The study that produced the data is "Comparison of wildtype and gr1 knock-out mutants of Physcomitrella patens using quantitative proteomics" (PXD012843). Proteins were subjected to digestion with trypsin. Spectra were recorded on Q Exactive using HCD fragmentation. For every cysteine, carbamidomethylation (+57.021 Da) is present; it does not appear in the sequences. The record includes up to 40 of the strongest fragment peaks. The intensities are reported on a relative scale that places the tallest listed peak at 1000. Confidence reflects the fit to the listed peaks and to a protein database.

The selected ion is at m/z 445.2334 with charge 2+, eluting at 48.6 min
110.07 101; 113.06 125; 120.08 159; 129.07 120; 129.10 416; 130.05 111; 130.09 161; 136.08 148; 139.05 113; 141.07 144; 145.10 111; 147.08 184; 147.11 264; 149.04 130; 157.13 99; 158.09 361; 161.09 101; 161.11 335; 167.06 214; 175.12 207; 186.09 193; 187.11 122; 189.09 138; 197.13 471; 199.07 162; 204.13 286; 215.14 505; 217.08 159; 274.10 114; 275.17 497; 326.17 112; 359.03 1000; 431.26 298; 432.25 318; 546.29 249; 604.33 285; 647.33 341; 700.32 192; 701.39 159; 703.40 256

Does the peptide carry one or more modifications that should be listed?
None.

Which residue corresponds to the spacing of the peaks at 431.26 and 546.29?
With a residue mass of 115.03, aspartate (D) matches the gap of 115.03.

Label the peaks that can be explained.
y1-H2O at 129.10, y1-NH3 at 130.09, y1 at 147.11, y2-NH3 at 187.11, y2 at 204.13, a2 at 215.14, int(TDG) at 274.10, y3 at 275.17, b3-H2O at 326.17, y5 at 431.26, y6 at 546.29, y7 at 647.33

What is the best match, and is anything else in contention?
  EITDGVAGK (0.99)

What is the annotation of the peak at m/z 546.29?
At m/z 546.29 the ion is y6, which denotes the last 6 residues (DGVAGK), charge 1+.

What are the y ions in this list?
y1, y2, y3, y5, y6 and y7.

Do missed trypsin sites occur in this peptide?
The peptide contains none.